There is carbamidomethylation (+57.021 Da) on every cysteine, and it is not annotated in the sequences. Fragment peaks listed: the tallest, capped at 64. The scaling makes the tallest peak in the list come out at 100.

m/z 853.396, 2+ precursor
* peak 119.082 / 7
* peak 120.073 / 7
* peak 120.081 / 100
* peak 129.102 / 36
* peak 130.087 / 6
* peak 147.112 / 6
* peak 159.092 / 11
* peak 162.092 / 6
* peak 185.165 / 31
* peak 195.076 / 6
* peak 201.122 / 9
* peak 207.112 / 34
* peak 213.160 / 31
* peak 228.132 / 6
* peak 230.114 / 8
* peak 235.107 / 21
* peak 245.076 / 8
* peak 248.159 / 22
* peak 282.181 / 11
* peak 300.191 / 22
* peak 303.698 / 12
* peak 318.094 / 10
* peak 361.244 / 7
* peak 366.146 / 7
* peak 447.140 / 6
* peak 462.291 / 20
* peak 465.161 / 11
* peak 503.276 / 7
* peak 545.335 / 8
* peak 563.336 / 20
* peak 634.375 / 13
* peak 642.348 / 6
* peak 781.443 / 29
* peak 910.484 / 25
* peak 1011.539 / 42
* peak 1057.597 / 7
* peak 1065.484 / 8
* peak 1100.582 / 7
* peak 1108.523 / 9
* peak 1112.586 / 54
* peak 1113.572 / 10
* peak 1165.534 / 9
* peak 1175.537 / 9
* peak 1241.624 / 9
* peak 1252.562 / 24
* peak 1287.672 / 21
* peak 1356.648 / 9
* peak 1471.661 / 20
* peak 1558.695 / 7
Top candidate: FSDDETTEFATTLTK (99%)
Chemical formula: C74H112N16O30; Theoretical neutral mass: 1704.7730 Da; Intensity explained: 60%; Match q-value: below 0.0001; Source protein: Aspartyl/glutamyl-tRNA(Asn/Gln) amidotransferase subunit C (gatC, Q8DSG4); Location: 19-33; Protein's organism: Streptococcus mutans; Measured neutral mass: 1704.777 Da; Order taken from the database: none
Labelled peaks: immonium F = 120.081, y10 = 1112.586, y9 = 1011.539, y1-H2O = 129.102, a2 = 207.112, y7 = 781.443, y8 = 910.484, y2 = 248.159, b2 = 235.107, y5 = 563.336, y4 = 462.291, y6 = 634.375, b4 = 465.161, SDD internal = 318.094, y11 = 1241.624, y12 = 1356.648, DE internal = 245.076, y3 = 361.244, y14 = 1558.695, y1-NH3 = 130.087, y1 = 147.112

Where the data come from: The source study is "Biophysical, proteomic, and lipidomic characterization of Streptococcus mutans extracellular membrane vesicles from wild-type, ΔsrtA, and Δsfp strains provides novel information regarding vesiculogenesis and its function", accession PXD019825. The sample under study is from Streptococcus mutans serotype C. The sample: material: cytoplasmic membrane; medium: Terleckyj defined medium; genotype: srtA deletion. The proteins underwent trypsin digestion. Instrument = Q Exactive HF.